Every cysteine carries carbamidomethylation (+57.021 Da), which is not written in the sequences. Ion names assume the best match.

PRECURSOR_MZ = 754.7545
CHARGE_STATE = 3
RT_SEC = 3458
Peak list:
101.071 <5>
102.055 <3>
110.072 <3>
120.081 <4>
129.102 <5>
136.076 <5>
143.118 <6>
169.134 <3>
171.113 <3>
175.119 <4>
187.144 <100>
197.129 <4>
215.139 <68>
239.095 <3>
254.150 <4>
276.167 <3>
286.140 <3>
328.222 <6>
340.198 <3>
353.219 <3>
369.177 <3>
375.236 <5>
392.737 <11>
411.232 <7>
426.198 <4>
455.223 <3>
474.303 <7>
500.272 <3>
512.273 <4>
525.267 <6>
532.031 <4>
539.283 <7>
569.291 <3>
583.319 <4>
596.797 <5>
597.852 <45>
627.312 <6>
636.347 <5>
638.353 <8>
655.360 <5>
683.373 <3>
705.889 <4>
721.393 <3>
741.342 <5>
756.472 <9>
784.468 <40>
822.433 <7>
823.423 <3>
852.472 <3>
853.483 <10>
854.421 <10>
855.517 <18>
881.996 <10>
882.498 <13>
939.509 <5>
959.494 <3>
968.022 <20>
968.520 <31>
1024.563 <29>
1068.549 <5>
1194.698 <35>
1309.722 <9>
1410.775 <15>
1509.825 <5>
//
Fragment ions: 1194.698 is y11 | 597.852 is y11++ | 1309.722 is y12 +D | 655.360 is y12++ | 1410.775 is y13 +T | 705.889 is y13++ | 1509.825 is y14 +V | 853.483 is y16++ +PV | 881.996 is y17++ +G | 939.509 is y18++ +D | 968.022 is y19++ +G | 1024.563 is y20++ +L | 683.373 is y20+++ | 215.139 is b2 +TL | 328.222 is b3 +L | 500.272 is b5 +GD | 852.472 is b9 | 1068.549 is b11 +TD | 784.468 is y7-NH3 | 392.737 is y7-NH3++ | 959.494 is y19-NH3++ | 197.129 is b2-H2O | 539.283 is b6-H2O | 636.347 is b7-H2O | 638.353 is b13-H2O++ | 187.144 is a2 | 882.498 is y17++ 13C | 968.520 is y19++ 13C
Best match: TLLGDGPVVTDPKAPN[+0.9840]VVVTRL
Match probability: 90%
Lower-ranked matches: none
PTMs: deamidation on N16
Calculated monoisotopic mass: 2261.2631 Da

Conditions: The sample analysed here came from Homo sapiens. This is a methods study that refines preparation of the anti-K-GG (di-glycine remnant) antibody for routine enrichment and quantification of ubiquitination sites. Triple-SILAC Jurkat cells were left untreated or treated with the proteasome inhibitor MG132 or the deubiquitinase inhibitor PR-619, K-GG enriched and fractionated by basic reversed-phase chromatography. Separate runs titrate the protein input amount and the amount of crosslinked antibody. Sample conditions: extract: K-GG peptide immunoprecipitation; treatment: none. Fragmentation = HCD.